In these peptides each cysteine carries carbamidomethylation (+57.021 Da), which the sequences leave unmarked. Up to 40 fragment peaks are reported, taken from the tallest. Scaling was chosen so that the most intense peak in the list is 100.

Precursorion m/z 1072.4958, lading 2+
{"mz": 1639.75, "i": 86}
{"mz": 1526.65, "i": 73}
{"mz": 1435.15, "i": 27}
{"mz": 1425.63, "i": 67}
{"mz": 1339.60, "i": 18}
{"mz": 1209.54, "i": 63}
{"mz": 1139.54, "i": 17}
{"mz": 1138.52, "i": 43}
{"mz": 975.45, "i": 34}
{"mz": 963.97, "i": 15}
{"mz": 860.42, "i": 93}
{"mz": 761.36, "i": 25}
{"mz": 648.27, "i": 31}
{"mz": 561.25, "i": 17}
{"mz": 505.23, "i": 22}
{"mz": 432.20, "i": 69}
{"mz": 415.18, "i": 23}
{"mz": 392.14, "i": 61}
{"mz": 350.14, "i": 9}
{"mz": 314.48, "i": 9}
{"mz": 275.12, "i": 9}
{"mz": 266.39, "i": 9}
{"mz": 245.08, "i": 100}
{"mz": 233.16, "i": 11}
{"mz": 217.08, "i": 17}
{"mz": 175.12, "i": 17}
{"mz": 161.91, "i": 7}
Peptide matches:
1. DEFILTSEAYDVLSEPCR 0.99
Modifications: only the fixed ones
Chemical formula: C93H142N22O34S
Monoisotopic mass: 2142.9780 Da
Precursor error: -0.4 ppm
Share of listed intensity explained: 86%
Peptide ends: one end was not made by the enzyme
Stretches of unproven order: D1-E2, S7-E8, P16-C17
Annotated peaks: 175.12 = y1, 217.08 = a2, 245.08 = b2, 392.14 = b3, 415.18 = y3-NH3, 432.20 = y3, 505.23 = b4, 561.25 = y4, 648.27 = y5, 761.36 = y6, 860.42 = y7, 975.45 = y8, 1138.52 = y9, 1209.54 = y10, 1425.63 = y12, 1526.65 = y13, 1639.75 = y14

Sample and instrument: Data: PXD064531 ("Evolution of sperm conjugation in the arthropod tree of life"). Experimental condition: organism: Cuerna striata; material: spermatostyles (pooled from several males); extract: SDS-PAGE gel slice, in-gel tryptic digest; fraction: gel slice 3. The peptides come from proteins digested with trypsin. Which instrument? Orbitrap Fusion Lumos.